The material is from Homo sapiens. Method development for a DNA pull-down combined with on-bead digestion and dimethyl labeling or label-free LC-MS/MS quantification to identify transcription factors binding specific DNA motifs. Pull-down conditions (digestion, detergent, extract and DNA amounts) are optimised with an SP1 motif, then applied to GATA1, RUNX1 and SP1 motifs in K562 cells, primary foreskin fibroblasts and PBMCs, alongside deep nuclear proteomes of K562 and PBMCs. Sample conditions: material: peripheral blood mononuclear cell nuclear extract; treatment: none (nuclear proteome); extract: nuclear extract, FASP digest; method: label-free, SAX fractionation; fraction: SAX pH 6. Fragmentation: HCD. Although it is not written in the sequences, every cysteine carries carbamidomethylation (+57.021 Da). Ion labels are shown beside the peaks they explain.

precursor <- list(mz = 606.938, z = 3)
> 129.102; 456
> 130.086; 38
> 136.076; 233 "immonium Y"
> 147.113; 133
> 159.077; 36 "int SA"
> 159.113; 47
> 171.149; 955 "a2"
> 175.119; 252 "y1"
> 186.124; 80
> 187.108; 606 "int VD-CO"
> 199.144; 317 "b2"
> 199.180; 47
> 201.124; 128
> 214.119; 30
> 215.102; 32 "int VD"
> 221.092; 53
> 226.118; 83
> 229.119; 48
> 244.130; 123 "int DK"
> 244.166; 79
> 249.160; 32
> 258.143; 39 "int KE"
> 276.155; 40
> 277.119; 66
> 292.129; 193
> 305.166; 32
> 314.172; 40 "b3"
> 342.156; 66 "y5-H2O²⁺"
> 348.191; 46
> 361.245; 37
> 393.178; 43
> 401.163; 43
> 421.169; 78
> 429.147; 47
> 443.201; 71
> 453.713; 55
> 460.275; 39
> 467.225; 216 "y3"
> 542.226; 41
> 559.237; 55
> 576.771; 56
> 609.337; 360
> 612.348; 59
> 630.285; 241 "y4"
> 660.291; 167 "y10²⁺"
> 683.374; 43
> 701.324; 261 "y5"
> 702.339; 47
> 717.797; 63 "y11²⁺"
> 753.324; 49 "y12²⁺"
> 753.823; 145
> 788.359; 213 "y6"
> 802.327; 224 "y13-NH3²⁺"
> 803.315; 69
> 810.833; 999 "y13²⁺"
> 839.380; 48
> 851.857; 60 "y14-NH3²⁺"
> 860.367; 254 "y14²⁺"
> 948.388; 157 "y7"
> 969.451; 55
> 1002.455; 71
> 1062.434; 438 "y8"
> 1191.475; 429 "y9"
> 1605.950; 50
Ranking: {"VVDADKENCSAYYER": "99%"}
PTMs: only the fixed ones
Calculated mass: 1817.7890 Da
Explained intensity: 67%
Bond coverage: 13 of 14
Protein: Catechol O-methyltransferase domain-containing protein 1 (COMTD1, Q86VU5)
Position in protein: 183-197
Order not fixed by the main ion series: Y13-E14